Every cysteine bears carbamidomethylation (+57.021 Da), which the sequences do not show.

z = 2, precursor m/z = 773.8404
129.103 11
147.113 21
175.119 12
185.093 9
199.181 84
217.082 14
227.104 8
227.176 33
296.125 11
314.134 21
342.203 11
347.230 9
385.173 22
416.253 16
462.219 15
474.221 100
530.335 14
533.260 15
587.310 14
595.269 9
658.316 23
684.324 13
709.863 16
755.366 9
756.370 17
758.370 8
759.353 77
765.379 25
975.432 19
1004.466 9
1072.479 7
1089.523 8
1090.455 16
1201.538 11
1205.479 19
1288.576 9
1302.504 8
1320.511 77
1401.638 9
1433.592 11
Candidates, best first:
#1 ILDDDSEPQ(deam)AGEEK (98%)
Mass error: -1.3 ppm
Share of listed intensity explained: 56%
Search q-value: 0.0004
Organism: Gallus gallus
Residues whose order the peaks leave open: S6-E7, P8-Q9, G11-E13
Peaks accounted for: {"129.10": "y1-H2O", "147.11": "y1", "199.18": "a2", "217.08": "internal-SE", "227.10": "internal-EP", "227.18": "b2", "296.13": "internal-SEP-H2O", "314.13": "internal-SEP", "342.20": "b3", "462.22": "y4", "533.26": "y5", "759.35": "y7", "975.43": "y9", "1090.46": "y10", "1205.48": "y11", "1302.50": "y12-H2O", "1320.51": "y12", "1433.59": "y13"}

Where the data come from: Sample conditions: organism: Gallus gallus; fraction: high-pH fraction 7. The proteins were cleaved with trypsin. Instrument: Q Exactive, HCD.